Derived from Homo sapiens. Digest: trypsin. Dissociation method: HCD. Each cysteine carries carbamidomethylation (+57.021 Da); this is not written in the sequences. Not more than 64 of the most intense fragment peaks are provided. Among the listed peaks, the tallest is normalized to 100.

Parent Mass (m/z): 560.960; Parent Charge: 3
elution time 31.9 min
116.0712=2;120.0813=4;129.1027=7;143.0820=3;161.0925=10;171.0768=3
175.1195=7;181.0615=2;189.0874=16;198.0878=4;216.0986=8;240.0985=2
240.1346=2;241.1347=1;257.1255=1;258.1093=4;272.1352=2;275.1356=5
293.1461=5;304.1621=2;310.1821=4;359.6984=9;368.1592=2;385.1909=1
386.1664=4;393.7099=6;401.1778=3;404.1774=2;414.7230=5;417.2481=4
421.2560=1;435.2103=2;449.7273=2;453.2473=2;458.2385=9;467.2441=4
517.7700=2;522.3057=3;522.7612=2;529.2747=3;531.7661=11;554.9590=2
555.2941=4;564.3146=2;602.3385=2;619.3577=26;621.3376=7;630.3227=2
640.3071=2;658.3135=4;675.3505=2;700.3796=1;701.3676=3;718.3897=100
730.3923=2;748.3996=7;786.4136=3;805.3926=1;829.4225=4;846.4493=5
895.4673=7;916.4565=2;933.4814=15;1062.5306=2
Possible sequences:
#1 RDEKEKFEPTVFR (prob. 90%)
Chemical formula: C75H117N21O23
Bond coverage: 10 of 12
Species: Homo sapiens
Observed mass: 1679.858 Da
Residues the ladder does not order: R1-D2, V11-F12
Peak labels:
m/z 120.0813: immonium F
m/z 175.1195: y(1)
m/z 272.1352: b(2)
m/z 310.1821: y(5)^2+
m/z 393.7099: b(6)^2+
m/z 401.1778: b(3)
m/z 421.2560: y(3)
m/z 458.2385: b(7)-H2O^2+
m/z 467.2441: b(7)^2+
m/z 522.3057: y(4)
m/z 522.7612: b(8)-H2O^2+
m/z 529.2747: b(4)
m/z 531.7661: b(8)^2+
m/z 554.9590: p-H2O^3+
m/z 555.2941: p-H2O^3+ 13C
m/z 619.3577: y(5)
m/z 630.3227: a(5)
m/z 640.3071: b(5)-H2O
m/z 658.3135: b(5)
m/z 730.3923: y(6)-H2O
m/z 748.3996: y(6)
m/z 786.4136: b(6)
m/z 895.4673: y(7)
m/z 916.4565: b(7)-NH3
m/z 933.4814: b(7)
m/z 1062.5306: b(8)